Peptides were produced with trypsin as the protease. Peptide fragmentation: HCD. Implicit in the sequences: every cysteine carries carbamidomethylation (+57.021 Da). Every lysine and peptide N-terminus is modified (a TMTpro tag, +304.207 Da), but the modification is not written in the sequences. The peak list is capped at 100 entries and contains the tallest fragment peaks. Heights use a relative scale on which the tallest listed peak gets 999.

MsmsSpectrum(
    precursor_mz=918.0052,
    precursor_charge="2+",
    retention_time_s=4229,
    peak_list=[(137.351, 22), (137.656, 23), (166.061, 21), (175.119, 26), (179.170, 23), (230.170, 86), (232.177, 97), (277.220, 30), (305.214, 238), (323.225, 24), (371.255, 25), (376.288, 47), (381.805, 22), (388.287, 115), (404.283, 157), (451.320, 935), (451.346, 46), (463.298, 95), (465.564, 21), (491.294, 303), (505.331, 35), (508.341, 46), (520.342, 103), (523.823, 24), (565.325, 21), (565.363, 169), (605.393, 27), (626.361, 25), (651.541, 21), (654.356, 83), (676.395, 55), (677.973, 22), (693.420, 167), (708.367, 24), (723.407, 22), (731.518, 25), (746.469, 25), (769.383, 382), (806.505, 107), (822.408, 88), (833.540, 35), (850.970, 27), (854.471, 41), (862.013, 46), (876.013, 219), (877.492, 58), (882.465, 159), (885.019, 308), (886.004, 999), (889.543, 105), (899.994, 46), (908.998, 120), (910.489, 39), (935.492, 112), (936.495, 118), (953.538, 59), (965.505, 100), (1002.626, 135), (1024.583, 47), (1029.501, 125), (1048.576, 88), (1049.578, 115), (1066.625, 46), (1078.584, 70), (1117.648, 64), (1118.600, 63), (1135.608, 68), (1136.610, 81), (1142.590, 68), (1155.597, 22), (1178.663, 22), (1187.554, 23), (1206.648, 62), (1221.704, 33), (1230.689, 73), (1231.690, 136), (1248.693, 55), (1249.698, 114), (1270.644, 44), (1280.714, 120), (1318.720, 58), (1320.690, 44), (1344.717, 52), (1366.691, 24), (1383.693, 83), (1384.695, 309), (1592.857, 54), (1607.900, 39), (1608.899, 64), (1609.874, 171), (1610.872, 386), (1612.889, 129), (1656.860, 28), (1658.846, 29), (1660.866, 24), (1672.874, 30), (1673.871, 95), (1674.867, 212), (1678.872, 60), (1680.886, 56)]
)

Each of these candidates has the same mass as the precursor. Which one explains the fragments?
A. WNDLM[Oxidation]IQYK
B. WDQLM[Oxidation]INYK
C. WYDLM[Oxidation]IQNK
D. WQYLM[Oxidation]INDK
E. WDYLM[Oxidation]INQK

C, sequence WYDLM[Oxidation]IQNK.

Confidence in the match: secure, 99%
Identified fragments:
451.320: y1
565.363: y2
693.420: y3
806.505: y4
953.538: y5
1066.625: y6
1344.717: y8
491.294: b1
654.356: b2
769.383: b3
882.465: b4
1029.501: b5
1142.590: b6
1270.644: b7
1384.695: b8
676.395: y3-NH3
889.543: y5-CH4SO
1002.626: y6-CH4SO
1117.648: y7-CH4SO
1280.714: y8-CH4SO
965.505: b5-CH4SO
1078.584: b6-CH4SO
1206.648: b7-CH4SO
1320.690: b8-CH4SO
463.298: a1
626.361: a2
854.471: a4
886.004: p-CH4SO 2+
908.998: p-H2O 2+
305.214: whole tag